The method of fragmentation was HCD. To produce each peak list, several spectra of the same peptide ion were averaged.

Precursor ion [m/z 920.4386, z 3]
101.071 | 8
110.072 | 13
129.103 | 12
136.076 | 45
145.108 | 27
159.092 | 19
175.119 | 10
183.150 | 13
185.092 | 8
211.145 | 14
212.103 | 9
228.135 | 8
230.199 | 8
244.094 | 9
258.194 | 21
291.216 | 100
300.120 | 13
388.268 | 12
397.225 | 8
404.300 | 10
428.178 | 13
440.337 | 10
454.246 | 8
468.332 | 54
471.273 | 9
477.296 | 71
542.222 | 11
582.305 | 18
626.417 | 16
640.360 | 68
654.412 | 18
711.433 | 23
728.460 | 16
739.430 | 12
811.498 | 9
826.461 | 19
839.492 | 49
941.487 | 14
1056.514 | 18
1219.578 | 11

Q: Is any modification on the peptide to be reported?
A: Yes, it has an iTRAQ 4-plex tag on the N-terminus, carbamidomethylation on C12 and an iTRAQ 4-plex tag on K20.

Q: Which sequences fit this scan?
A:
  [iTRAQ4plex]-LPLWGQPSDQNC[Carbamidomethyl]YDDSVYWK[iTRAQ4plex] | 99%

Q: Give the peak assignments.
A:
101.071	immonium Q
136.076	immonium Y
145.108	tag ion
159.092	immonium W
183.150	internal PL-CO
185.092	internal PS
211.145	internal PL
230.199	a1+
244.094	internal DQ
258.194	b1+
291.216	y1+
300.120	internal PSD
397.225	internal PLW
428.178	internal QPSD
440.337	a3+
454.246	internal PLWG
468.332	b3+
477.296	y2+
542.222	internal PSDQN
582.305	internal PLWGQ
626.417	a4+
640.360	y3+
654.412	b4+
711.433	b5+
739.430	y4+
811.498	a6+
826.461	y5+
839.492	b6+
941.487	y6+
1056.514	y7+
1219.578	y8+